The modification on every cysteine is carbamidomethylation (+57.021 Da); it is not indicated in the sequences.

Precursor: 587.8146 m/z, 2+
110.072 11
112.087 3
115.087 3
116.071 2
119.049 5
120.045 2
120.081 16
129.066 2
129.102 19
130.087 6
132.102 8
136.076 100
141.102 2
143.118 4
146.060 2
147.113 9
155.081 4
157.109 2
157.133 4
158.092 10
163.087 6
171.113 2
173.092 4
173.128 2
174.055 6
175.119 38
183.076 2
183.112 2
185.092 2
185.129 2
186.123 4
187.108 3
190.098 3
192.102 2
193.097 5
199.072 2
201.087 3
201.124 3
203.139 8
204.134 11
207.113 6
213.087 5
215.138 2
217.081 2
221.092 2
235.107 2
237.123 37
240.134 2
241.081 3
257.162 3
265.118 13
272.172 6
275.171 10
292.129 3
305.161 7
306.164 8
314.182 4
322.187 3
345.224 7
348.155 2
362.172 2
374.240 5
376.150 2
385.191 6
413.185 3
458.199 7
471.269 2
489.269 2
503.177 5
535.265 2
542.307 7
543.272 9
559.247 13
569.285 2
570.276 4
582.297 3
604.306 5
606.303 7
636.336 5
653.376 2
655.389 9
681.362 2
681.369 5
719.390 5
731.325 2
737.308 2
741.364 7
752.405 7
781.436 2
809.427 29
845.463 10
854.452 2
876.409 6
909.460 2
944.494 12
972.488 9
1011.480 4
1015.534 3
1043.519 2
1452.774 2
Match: RPGAEAVAGYAL, medium
Neutral mass: 1173.615 Da
Matched peaks: 132.102 is y1; 203.139 is y2; 582.297 is b6; 681.369 is b7; 752.405 is b8; 809.427 is b9; 972.488 is b10; 1043.519 is b11; 185.129 is y2-H2O; 653.376 is a7; 781.436 is a9; 944.494 is a10; 1015.534 is a11; 292.129 is int AGY; 112.087 is imm(R-NH3); 136.076 is imm(Y)

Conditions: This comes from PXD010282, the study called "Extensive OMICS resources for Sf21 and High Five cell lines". The study's record names Spodoptera frugiperda and Trichoplusia ni. Digestion: trypsin. The peak lists were processed by MaxQuant, which moves fragments of known charge to their 1+ m/z.